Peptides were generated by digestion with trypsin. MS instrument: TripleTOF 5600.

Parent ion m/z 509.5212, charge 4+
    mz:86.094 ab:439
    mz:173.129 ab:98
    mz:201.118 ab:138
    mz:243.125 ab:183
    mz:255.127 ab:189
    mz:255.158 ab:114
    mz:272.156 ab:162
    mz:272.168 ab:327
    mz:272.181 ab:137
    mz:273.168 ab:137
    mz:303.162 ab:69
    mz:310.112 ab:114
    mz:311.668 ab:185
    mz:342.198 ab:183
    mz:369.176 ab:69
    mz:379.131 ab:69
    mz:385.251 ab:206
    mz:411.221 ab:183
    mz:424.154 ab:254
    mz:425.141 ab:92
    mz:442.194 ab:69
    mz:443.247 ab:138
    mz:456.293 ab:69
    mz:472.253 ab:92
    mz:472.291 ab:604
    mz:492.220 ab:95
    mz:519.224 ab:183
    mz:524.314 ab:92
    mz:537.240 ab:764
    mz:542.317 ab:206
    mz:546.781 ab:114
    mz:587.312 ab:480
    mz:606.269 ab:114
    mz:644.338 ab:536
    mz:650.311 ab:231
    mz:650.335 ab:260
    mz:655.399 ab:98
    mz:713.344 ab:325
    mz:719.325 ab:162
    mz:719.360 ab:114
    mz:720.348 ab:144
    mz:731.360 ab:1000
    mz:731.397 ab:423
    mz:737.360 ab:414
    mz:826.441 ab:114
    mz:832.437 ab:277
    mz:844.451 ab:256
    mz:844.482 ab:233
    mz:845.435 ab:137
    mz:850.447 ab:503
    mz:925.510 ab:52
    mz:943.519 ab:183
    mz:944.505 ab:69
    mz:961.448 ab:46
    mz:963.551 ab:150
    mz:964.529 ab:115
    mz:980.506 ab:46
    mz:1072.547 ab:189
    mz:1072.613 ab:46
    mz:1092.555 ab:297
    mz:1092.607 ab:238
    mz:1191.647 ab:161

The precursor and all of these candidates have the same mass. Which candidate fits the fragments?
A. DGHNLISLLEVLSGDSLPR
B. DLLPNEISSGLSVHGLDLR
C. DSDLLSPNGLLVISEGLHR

Which one? A, DGHNLISLLEVLSGDSLPR. How many b and y ions does each candidate match? 19 for A, 1 for B and 0 for C.

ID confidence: near certain
Fragment matches: 86.09 [immonium L/I], 272.17 [y2], 310.11 [b3], 342.20 [LEV internal], 369.18 [b7++], 385.25 [y3], 424.15 [b4], 443.25 [SLLE internal], 472.29 [y4], 519.22 [b5-H2O], 537.24 [b5], 546.78 [b10++], 587.31 [y5], 644.34 [y6], 650.34 [b6], 713.34 [y7-H2O], 719.36 [b7-H2O], 731.36 [y7], 737.36 [b7], 826.44 [y8-H2O], 832.44 [b8-H2O], 844.45 [y8], 850.45 [b8], 925.51 [y9-H2O], 943.52 [y9], 1072.55 [y10], 1092.56 [b10], 1191.65 [b11]